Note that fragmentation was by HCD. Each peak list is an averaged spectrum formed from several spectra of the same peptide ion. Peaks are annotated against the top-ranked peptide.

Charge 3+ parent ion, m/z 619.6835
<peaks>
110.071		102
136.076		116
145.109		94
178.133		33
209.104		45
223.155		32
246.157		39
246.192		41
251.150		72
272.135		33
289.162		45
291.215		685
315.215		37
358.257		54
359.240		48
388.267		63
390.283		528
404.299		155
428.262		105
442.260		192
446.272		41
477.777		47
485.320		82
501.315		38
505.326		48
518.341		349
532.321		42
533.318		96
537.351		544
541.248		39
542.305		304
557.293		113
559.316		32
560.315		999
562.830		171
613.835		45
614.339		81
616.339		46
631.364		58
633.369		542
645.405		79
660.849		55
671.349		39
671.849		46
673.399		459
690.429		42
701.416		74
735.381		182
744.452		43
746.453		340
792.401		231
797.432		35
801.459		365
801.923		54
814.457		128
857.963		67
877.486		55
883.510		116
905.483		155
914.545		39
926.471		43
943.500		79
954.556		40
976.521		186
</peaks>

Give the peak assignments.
[(291.215, "y1 +K[+144.1021]"), (390.283, "y2 +V"), (537.351, "y3 +F"), (814.457, "y5 +NY"), (943.500, "y6 +E"), (246.157, "b1 +[+144.1021]-T"), (359.240, "b2 +L"), (446.272, "b3 +S"), (560.315, "b4 +N"), (673.399, "b5 +I"), (801.459, "b6 +Q"), (914.545, "b7 +I"), (797.432, "y5-17"), (926.471, "y6-17"), (428.262, "b3-18"), (542.305, "b4-18"), (532.321, "a4"), (645.405, "a5"), (136.076, "Imm-Y"), (145.109, "tag ion")]

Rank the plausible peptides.
#1 [+144.1021]-TLSNIQIENYFVK[+144.1021] (prob. 0.99)

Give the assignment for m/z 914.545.
The identity of the m/z 914.545 peak is b7: the first 7 residues (TLSNIQI), charge 1+.

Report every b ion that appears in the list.
b1, b2, b3, b4, b5, b6 and b7.